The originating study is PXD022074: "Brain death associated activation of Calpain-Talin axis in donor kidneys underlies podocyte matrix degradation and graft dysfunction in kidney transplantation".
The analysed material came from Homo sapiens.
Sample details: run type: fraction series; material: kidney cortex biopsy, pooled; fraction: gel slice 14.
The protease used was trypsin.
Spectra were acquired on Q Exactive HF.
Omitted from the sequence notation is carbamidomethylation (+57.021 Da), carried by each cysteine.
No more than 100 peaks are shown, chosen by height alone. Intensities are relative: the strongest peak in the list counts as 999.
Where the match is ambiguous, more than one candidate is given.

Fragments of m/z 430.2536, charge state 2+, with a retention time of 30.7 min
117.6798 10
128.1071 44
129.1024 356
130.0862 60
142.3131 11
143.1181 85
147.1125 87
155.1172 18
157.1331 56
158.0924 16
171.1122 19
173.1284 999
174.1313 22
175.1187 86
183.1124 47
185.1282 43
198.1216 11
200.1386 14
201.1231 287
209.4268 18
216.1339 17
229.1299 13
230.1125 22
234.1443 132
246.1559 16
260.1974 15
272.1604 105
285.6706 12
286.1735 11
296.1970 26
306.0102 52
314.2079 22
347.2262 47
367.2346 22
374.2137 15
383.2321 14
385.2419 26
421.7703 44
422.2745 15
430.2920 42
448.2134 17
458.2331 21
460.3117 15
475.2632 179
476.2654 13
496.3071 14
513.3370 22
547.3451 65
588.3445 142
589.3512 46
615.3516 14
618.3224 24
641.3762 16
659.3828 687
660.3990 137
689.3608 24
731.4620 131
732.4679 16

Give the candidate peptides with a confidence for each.
SIALTQAR
Reliability: very high
Not ruled out: nothing close

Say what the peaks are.
175.1187 [y1], 246.1559 [y2], 374.2137 [y3], 475.2632 [y4], 588.3445 [y5], 659.3828 [y6], 201.1231 [b2], 272.1604 [b3], 385.2419 [b4], 158.0924 [y1-NH3], 229.1299 [y2-NH3], 458.2331 [y4-NH3], 285.6706 [y5-H2O^2], 641.3762 [y6-H2O], 183.1124 [b2-H2O], 367.2346 [b4-H2O], 173.1284 [a2], 157.1331 [internal-IA-CO], 185.1282 [internal-IA], 230.1125 [internal-TQ], 286.1735 [internal-ALT], 174.1313 [a2 isotope], 476.2654 [y4 isotope], 589.3512 [y5 isotope]

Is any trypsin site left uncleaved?
No missed sites.

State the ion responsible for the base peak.
m/z 173.1284 = a2; the first 2 residues (SI), charge 1+, minus CO.

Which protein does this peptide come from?
Serine palmitoyltransferase 1 (SPTLC1, O15269), residues 423 to 430.

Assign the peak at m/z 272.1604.
The peak at m/z 272.1604 is the ion b3, which here means the first 3 residues (SIA), charge 1+.